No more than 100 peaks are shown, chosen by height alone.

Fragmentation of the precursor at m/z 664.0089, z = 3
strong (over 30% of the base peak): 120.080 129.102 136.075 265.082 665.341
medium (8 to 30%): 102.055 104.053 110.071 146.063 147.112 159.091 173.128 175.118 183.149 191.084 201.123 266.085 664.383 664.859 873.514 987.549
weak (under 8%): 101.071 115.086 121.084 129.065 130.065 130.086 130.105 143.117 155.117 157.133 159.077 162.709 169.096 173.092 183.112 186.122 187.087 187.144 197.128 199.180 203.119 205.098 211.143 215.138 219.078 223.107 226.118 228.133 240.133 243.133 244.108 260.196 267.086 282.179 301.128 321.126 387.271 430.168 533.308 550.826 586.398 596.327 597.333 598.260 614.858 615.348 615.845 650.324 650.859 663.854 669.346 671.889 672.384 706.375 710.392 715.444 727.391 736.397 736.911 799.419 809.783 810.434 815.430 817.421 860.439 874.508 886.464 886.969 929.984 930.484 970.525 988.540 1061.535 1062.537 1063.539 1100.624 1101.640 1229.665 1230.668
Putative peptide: MSGGWELELNGTEAKLVR - 99%
Precursor error: +3.0 ppm | Cleavages seen: 12 of 17 | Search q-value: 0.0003 | Source protein: Complement component 1 Q subcomponent-binding protein, mitochondrial (C1QBP, Q07021) | Organism: Homo sapiens | Measured neutral mass: 1989.005 Da | Stretches of unproven order: G3-W5, G11-T12, A14-K15, L16-V17
Peak labels: 175.118 y1; 104.053 imm. M; 159.091 imm. W; 873.514 y8; 987.549 y9; 102.055 imm. E; 191.084 a2; 1229.665 y11; 1100.624 y10; 615.348 y11^2; 736.397 y13^2; 970.525 y9-NH3; 1230.668 y11 M+1; 430.168 internal GGWE; 715.444 y6; 930.484 y17^2 M+1; 219.078 b2; 301.128 internal GGW; 929.984 y17^2; 671.889 y12^2; 615.845 y11^2 M+1; 586.398 y5; 886.969 y16^2 M+1; 387.271 y3; 550.826 y10^2; 886.464 y16^2; 727.391 y13-H2O^2

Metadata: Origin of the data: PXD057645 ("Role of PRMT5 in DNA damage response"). The sample analysed here came from Homo sapiens. Protein reduced with 5 mM TCEP, alkylated with 50 mM iodoacetamide, trypsin digested (1:50, 16 h, 37 °C), C18 desalted, resuspended in 2% acetonitrile/0.1% formic acid; LC-MS/MS on Orbitrap Exploris 240. Proteolysis: trypsin. Spectra from Orbitrap Exploris 240, fragmentation method HCD.